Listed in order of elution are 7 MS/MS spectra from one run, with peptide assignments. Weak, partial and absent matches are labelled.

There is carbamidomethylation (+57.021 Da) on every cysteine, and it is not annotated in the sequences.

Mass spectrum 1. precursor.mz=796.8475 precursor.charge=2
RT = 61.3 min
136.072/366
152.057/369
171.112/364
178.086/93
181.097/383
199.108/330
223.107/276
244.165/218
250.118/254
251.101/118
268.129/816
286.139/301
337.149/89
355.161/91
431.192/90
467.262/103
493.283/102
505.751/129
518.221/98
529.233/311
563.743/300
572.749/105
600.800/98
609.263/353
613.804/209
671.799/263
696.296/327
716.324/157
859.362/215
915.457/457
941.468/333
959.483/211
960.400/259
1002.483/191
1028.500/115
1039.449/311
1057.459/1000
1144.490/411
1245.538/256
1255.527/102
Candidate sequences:
1. YSPTSPTYSPTS(+79.97)PK | high, 90%
2. YSPTSPTYSPT(+79.97)SPK | very low, 5%
Modifications: phosphorylation on S12 | Elemental formula: C68H102N15O27P | Theoretical neutral mass: 1591.6807 Da | Matched intensity: 71% | Backbone bonds with an ion: 9 of 13 | Protein match: DNA-directed RNA polymerase II subunit RPB1 (POLR2A, P24928)
What each peak is, assuming the first:
- 244.165: y2
- 609.263: y5
- 696.296: y6
- 859.362: y7
- 960.400: y8
- 1057.459: y9
- 529.233: y9++
- 1144.490: y10
- 572.749: y10++
- 1245.538: y11
- 671.799: y12++
- 251.101: b2
- 959.483: y9-H3PO4
- 1039.449: y9-H2O
- 563.743: y10-H2O++
- 431.192: b4-H2O
- 518.221: b5-H2O
- 716.324: b7-H2O
- 223.107: a2
- 171.112: internal-PT-CO
- 181.097: internal-PT-H2O
- 199.108: internal-PT
- 268.129: internal-SPT-H2O
- 286.139: internal-SPT

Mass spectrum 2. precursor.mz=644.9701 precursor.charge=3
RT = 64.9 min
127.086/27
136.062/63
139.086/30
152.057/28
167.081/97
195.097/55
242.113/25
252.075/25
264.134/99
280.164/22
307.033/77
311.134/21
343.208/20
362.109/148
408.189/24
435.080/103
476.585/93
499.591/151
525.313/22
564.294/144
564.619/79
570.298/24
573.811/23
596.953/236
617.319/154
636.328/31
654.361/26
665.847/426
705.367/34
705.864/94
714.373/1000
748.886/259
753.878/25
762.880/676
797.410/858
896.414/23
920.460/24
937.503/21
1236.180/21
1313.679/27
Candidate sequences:
1. SGPPS(+79.97)PPSTATSFGGPRPR | high, 90%
Modifications: phosphorylation on S5 | Elemental formula: C80H126N25O29P | Theoretical neutral mass: 1931.8891 Da | Matched intensity: 61% | Backbone bonds with an ion: 5 of 18 | Protein match: Helicase SRCAP (SRCAP, Q6ZRS2)
What each peak is:
- 617.319: y12++
- 665.847: y13++
- 714.373: y14++
- 596.953: y17+++
- 242.113: b3
- 705.367: y14-H2O++
- 705.864: y14-NH3++
- 748.886: y15-H3PO4++
- 797.410: y16-H3PO4++
- 408.189: b5-H3PO4
- 362.109: internal-PPS(+79.97)

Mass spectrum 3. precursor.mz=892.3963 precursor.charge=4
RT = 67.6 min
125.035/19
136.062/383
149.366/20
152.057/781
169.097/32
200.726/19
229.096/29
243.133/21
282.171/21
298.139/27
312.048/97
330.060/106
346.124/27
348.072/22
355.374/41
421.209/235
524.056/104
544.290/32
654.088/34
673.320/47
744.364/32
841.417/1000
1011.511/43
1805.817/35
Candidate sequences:
1. VS(+79.97)EEAESQQQWDTSKGEQVSQNGLPAEQGSPR | very low, 25%
2. VSEEAESQQQWDTSKGEQVS(+79.97)QNGLPAEQGSPR | very low, 10%
3. VSEEAESQQQWDTS(+79.97)KGEQVSQNGLPAEQGSPR | very low, 10%
4. VSEEAES(+79.97)QQQWDTSKGEQVSQNGLPAEQGSPR | very low, 10%
What each peak is, assuming the first:
- 544.290: y5
- 673.320: y6
- 744.364: y7
- 841.417: y8
- 421.209: y8++
- 1011.511: y10
- 169.097: b2-H3PO4
- 298.139: b3-H3PO4

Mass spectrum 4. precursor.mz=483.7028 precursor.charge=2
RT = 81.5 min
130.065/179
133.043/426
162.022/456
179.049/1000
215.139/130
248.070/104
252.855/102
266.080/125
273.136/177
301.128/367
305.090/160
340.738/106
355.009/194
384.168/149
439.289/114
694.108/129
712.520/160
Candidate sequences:
1. NWTLEGSC | high, 90%
Modifications: only the fixed ones | Elemental formula: C40H59N11O15S | Theoretical neutral mass: 965.3913 Da | Matched intensity: 65% | Backbone bonds with an ion: 3 of 7 | Protein match: Phosphoribosylformylglycinamidine synthase (PFAS, O15067)
What each peak is:
- 179.049: y1
- 266.080: y2
- 301.128: b2
- 248.070: y2-H2O
- 305.090: y3-H2O
- 384.168: b3-H2O
- 273.136: a2
- 215.139: internal-TL
- 133.043: immonium C(cam)

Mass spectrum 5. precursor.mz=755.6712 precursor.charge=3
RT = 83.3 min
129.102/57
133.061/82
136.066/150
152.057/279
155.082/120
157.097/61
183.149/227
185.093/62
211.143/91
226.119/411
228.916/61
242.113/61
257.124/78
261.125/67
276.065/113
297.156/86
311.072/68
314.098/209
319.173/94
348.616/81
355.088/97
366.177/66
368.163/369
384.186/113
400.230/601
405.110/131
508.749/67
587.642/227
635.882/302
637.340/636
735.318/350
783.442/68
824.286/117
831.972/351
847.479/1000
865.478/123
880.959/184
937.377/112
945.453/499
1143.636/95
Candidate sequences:
1. DCEYQQISPGAAPLPAS(+79.97)PGAR | high, 90%
Modifications: phosphorylation on S17 | Elemental formula: C93H146N27O35PS | Theoretical neutral mass: 2263.9933 Da | Matched intensity: 68% | Backbone bonds with an ion: 8 of 20 | Protein match: Palmitoyltransferase ZDHHC18 (ZDHHC18, Q9NUE0)
What each peak is:
- 400.230: y4
- 735.318: y7
- 368.163: y7++
- 945.453: y9
- 508.749: y10++
- 276.065: b2
- 405.110: b3
- 824.286: b6
- 937.377: b7
- 637.340: y7-H3PO4
- 319.173: y7-H3PO4++
- 847.479: y9-H3PO4
- 1143.636: y13-H3PO4
- 155.082: internal-PG
- 157.097: internal-SP-CO
- 183.149: internal-PL-CO
- 185.093: internal-SP
- 211.143: internal-PL
- 226.119: internal-PGA
- 242.113: internal-SPG
- 257.124: internal-QQ
- 297.156: internal-PGAA

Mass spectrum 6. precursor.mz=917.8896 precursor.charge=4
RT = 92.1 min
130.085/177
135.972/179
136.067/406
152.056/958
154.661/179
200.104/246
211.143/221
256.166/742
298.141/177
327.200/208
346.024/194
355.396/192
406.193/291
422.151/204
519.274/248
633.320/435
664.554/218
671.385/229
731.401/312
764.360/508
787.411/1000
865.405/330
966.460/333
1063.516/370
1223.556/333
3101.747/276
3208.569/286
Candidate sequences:
1. AALLAQYADVTDEEDEADEKDDS(+79.97)GATTMNIGSDK | very low, 35%
2. AALLAQYADVT(+79.97)DEEDEADEKDDSGATTMNIGSDK | very low, 20%
What each peak is, assuming the first:
- 406.193: y4
- 519.274: y5
- 633.320: y6
- 764.360: y7
- 865.405: y8
- 966.460: y9
- 256.166: b3
- 731.401: b7
- 130.085: y1-NH3

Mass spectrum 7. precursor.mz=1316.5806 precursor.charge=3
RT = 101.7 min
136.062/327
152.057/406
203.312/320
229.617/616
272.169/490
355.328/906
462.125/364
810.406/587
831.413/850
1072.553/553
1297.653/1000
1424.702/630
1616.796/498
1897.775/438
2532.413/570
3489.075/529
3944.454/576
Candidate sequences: none found

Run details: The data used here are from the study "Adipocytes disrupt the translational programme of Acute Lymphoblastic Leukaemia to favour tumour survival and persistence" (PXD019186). The analysed material came from Homo sapiens. Conditions of this sample: strain: Nalm-6; material: leukaemia cells isolated from co-culture; health: acute lymphoblastic leukaemia; medium: RPMI 1640 with 10% FBS; extract: phosphopeptides (TiO2 enrichment). The protease used was trypsin. The data come from Q Exactive.